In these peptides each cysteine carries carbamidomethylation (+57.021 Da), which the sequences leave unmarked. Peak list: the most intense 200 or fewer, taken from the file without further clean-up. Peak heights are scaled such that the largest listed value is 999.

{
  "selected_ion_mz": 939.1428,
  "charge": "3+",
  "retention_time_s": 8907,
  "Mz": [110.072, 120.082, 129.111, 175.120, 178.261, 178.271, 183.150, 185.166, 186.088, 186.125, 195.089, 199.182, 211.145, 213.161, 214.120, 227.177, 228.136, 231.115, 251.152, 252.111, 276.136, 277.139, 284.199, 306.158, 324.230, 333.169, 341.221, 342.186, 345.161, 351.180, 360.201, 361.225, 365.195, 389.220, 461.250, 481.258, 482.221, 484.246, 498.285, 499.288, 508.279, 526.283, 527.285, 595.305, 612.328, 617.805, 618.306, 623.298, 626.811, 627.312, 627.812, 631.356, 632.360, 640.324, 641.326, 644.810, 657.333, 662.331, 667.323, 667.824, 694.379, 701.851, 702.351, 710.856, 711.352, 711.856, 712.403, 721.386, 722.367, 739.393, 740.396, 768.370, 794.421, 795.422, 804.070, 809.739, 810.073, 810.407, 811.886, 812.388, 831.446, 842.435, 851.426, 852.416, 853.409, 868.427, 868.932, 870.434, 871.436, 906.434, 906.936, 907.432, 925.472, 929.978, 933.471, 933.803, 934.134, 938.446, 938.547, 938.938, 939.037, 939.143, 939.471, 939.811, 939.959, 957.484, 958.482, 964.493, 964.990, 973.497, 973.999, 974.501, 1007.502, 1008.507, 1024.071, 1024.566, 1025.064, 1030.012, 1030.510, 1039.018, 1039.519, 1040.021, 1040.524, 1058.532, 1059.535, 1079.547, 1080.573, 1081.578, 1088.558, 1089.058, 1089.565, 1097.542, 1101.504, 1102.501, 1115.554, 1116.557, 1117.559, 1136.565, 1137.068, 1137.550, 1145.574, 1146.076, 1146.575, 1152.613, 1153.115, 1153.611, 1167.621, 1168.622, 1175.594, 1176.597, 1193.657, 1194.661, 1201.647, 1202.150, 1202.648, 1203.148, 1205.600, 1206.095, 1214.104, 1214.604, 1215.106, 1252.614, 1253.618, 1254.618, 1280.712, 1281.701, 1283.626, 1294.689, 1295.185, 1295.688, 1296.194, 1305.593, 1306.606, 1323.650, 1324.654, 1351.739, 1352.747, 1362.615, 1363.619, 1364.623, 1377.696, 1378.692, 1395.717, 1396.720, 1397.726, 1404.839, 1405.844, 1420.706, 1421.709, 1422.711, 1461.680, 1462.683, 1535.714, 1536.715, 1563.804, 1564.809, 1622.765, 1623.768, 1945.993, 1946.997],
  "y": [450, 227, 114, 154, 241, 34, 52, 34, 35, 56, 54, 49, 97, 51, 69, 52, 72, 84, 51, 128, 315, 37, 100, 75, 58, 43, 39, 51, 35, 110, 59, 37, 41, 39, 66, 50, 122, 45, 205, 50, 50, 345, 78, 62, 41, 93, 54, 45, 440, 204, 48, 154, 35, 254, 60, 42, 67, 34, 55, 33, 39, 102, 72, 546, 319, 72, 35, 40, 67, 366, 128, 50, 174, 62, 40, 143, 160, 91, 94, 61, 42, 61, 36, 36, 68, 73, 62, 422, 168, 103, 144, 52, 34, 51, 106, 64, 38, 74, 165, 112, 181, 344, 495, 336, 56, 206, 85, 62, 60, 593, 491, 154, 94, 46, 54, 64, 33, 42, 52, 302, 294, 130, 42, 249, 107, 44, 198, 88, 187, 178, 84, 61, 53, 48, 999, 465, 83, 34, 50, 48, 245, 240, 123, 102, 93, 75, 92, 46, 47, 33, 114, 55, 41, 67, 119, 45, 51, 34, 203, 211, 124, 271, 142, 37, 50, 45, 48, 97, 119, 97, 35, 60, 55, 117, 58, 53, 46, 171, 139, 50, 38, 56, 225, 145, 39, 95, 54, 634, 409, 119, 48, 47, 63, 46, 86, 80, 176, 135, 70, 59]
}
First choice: GAFLHNVMPLISDPAHGTYYGLTGQR (confident, 99%)
PTMs: none | Chemical formula: C127H191N35O36S | Share of listed intensity explained: 78% | Bonds covered: 21 of 25 | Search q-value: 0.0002 | Protein: FeMo cofactor biosynthesis protein NifB (RHE_PD00229, Q8KLB8) | Residues: 258-283 | Protein's organism: Rhizobium etli | Neutral mass: 2814.407 Da
Matched peaks:
imm. H: 110.072
imm. F: 120.082
y1: 175.120
int(PL-CO): 183.150
int(GQ): 186.088
int(NV-CO): 186.125
int(HG): 195.089
int(LI-CO): 199.182
int(PL): 211.145
int(NV): 214.120
int(LI): 227.177
int(LH): 251.152
int(HN): 252.111
b3: 276.136
b3 isotope: 277.139
int(PAH): 306.158
int(PLI): 324.230
int(MPL): 342.186
int(NVM): 345.161
int(HNV): 351.180
y3: 360.201
a4: 361.225
int(LHN): 365.195
b4: 389.220
y4: 461.250
int(HNVM): 482.221
b9²⁺: 484.246
a5: 498.285
a5 isotope: 499.288
b5: 526.283
b5 isotope: 527.285
a6: 612.328
y11-H2O²⁺: 617.805
y11-H2O²⁺ isotope: 618.306
b6-NH3: 623.298
y11²⁺: 626.811
y11²⁺ isotope: 627.312
y11²⁺ 2nd isotope: 627.812
y6: 631.356
y6 isotope: 632.360
b6: 640.324
b6 isotope: 641.326
y12²⁺: 662.331
y13-H2O²⁺: 701.851
y13-H2O²⁺ isotope: 702.351
y13²⁺: 710.856
y13²⁺ isotope: 711.352
y13²⁺ 2nd isotope: 711.856
b7-H2O: 721.386
b7-NH3: 722.367
b7: 739.393
b7 isotope: 740.396
y14²⁺: 768.370
y7: 794.421
y7 isotope: 795.422
y15²⁺: 811.886
y15²⁺ isotope: 812.388
a8: 842.435
b8-H2O: 852.416
b8-NH3: 853.409
y16²⁺: 868.427
y16²⁺ isotope: 868.932
b8: 870.434
b8 isotope: 871.436
b18²⁺: 929.978
precursor-NH3³⁺: 933.471
precursor-NH3³⁺ isotope: 933.803
precursor-NH3³⁺ 2nd isotope: 934.134
precursor³⁺: 939.143
precursor³⁺ isotope: 939.471
precursor³⁺ 2nd isotope: 939.811
y8: 957.484
y8 isotope: 958.482
y18-H2O²⁺: 964.493
y18-H2O²⁺ isotope: 964.990
y18²⁺: 973.497
y18²⁺ isotope: 973.999
y18²⁺ 2nd isotope: 974.501
y19-H2O²⁺: 1030.012
y19-H2O²⁺ isotope: 1030.510
y19²⁺: 1039.018
y19²⁺ isotope: 1039.519
y19²⁺ 2nd isotope: 1040.021
y19²⁺ 3rd isotope: 1040.524
y9: 1058.532
y9 isotope: 1059.535
y20-H2O²⁺: 1079.547
b10: 1080.573
b10 isotope: 1081.578
y20²⁺: 1088.558
y20²⁺ isotope: 1089.058
y20²⁺ 2nd isotope: 1089.565
y10-H2O: 1097.542
y10: 1115.554
y10 isotope: 1116.557
y10 2nd isotope: 1117.559
y21-H2O²⁺: 1136.565
y21-H2O²⁺ isotope: 1137.068
y21²⁺: 1145.574
y21²⁺ isotope: 1146.076
y21²⁺ 2nd isotope: 1146.575
b11: 1193.657
b11 isotope: 1194.661
y22-NH3²⁺: 1205.600
y22-NH3²⁺ isotope: 1206.095
y22²⁺: 1214.104
y22²⁺ isotope: 1214.604
y22²⁺ 2nd isotope: 1215.106
y11: 1252.614
y11 isotope: 1253.618
y11 2nd isotope: 1254.618
y12: 1323.650
y12 isotope: 1324.654
b13-H2O: 1377.696
b13-NH3: 1378.692
b13: 1395.717
b13 isotope: 1396.720
b13 2nd isotope: 1397.726
y13: 1420.706
y13 isotope: 1421.709
y13 2nd isotope: 1422.711
b15: 1563.804
b15 isotope: 1564.809
y15: 1622.765
y15 isotope: 1623.768
y18: 1945.993
y18 isotope: 1946.997

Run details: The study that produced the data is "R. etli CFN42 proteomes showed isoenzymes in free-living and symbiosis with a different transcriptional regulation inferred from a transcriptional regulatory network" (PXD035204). Sampled organism(s): Rhizobium etli CFN 42. The sample: strain: CFN42; material: bacteroids from root nodules; setting: symbiosis with Phaseolus vulgaris; time: 18 days post-inoculation. Proteins were digested with trypsin. Peptides were fragmented with HCD and the spectra were recorded on LTQ.